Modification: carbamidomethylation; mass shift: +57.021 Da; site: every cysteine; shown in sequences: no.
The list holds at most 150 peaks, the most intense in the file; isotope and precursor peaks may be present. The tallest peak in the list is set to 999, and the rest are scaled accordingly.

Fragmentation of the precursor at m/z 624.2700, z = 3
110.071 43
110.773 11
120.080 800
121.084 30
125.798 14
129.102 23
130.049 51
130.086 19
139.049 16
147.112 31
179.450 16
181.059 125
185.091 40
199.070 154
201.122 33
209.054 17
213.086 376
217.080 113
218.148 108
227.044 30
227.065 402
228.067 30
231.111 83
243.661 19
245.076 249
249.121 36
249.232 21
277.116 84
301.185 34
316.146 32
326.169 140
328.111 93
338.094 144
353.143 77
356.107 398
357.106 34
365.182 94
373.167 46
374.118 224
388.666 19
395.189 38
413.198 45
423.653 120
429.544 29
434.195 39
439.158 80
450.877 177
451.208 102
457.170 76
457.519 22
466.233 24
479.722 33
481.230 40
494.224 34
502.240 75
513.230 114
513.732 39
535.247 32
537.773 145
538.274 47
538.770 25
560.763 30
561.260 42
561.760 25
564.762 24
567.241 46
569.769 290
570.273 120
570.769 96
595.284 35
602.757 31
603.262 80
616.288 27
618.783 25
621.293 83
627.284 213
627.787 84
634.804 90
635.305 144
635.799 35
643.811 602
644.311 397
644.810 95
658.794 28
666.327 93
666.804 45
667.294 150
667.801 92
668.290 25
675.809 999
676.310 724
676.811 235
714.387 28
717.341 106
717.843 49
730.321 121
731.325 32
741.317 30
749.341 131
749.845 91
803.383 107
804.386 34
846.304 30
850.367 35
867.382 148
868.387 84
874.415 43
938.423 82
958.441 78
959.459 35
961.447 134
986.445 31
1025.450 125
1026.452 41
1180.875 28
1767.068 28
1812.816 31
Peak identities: 147.112 -> y1 +K, 218.148 -> y2 +A, 365.182 -> y3 +M(+15.99), 502.240 -> y4 +H, 616.288 -> y5 +N, 730.321 -> y6 +N, 867.382 -> y7 +H, 434.195 -> y7++, 938.423 -> y8 +A, 1025.450 -> y9 +S, 513.230 -> y9++, 569.769 -> y10++ +L, 627.284 -> y11++ +D, 675.809 -> y12++ +P, 749.341 -> y13++ +F, 245.076 -> b2 +ED, 374.118 -> b3 +E, 129.102 -> y1-H2O, 130.086 -> y1-NH3, 201.122 -> y2-NH3, 301.185 -> y3-CH4SO, 666.327 -> y6-CH4SO, 803.383 -> y7-CH4SO, 850.367 -> y7-NH3, 961.447 -> y9-CH4SO, 481.230 -> y9-CH4SO++, 537.773 -> y10-CH4SO++, 560.763 -> y10-H2O++, 561.260 -> y10-NH3++, 595.284 -> y11-CH4SO++, 643.811 -> y12-CH4SO++, 666.804 -> y12-H2O++, 667.294 -> y12-NH3++, 717.341 -> y13-CH4SO++, 227.065 -> b2-H2O, 356.107 -> b3-H2O, 217.080 -> a2, 185.091 -> int(PD-CO), 213.086 -> int(PD), 249.121 -> int(EF-CO), 277.116 -> int(EF), 316.146 -> int(DLS), 326.169 -> int(PDL), 413.198 -> int(PDLS), 621.293 -> int(PDLSAH), 110.071 -> immonium H, 120.080 -> immonium F, 121.084 -> immonium F iso1, 228.067 -> b2-H2O iso1, 513.732 -> y9++ iso1, 538.274 -> y10-CH4SO++ iso1, 561.760 -> y10-NH3++ iso1, 570.273 -> y10++ iso1, 570.769 -> y10++ iso2, 627.787 -> y11++ iso1, 644.311 -> y12-CH4SO++ iso1, 644.810 -> y12-CH4SO++ iso2, 667.801 -> y12-NH3++ iso1, 676.310 -> y12++ iso1, 676.811 -> y12++ iso2, 717.843 -> y13-CH4SO++ iso1, 731.325 -> y6 iso1, 749.845 -> y13++ iso1, 804.386 -> y7-CH4SO iso1, 868.387 -> y7 iso1, 1026.452 -> y9 iso1
Candidate: EDEFPDLSAHNNHM(+15.99)AK (confident, 99%)
Modified residues: oxidation on M14 | Monoisotopic mass: 1869.7952 Da | Bonds covered: 14 of 15 | Protein match: Creatine kinase B-type (CKB, P12277) | Taxon: Homo sapiens | Order not fixed by the main ion series: E1-D2

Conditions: This sample is of Homo sapiens origin. Spectra were acquired by HCD fragmentation.